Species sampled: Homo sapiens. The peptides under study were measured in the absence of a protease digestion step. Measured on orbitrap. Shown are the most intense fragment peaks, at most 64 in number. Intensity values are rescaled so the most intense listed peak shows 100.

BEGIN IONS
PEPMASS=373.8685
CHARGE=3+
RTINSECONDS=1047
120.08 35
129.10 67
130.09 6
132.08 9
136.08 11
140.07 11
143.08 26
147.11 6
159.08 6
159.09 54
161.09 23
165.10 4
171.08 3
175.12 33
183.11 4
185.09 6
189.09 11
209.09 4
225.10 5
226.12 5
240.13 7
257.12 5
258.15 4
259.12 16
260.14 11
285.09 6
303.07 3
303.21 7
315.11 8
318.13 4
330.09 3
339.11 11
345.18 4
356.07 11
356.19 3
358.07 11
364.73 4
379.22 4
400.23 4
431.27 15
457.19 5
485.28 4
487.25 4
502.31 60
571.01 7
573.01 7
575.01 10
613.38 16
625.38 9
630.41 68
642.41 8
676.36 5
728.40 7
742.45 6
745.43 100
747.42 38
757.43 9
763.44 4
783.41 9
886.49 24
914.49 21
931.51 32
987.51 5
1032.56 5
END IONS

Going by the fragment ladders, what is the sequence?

A precursor at m/z 373.8685 with charge 3+ means a neutral mass of 1118.584 Da.

y ions, from the C-terminus, starting at water plus a proton (19.018):
y1 175.12: +156.10 = R
y2 303.21: +128.09 = K
y3 431.27: +128.06 = Q
y4 502.31: +71.04 = A
y5 630.41: +128.10 = K
y6 745.43: +115.02 = D
y7 931.51: +186.08 = W
y8 1032.56: +101.05 = T
The last y ion falls 87.03 short of MH+, which corresponds to S

Sequence matched: STWDKAQKR (theoretical mass 1118.583 Da).

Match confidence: 99%
Identified fragments:
* 159.09 = immonium W
* 161.09 = a2
* 171.08 = b2-H2O
* 175.12 = y1
* 189.09 = b2
* 303.21 = y2
* 431.27 = y3
* 485.28 = y4-NH3
* 502.31 = y4
* 613.38 = y5-NH3
* 630.41 = y5
* 728.40 = y6-NH3
* 745.43 = y6
* 914.49 = y7-NH3
* 931.51 = y7
* 1032.56 = y8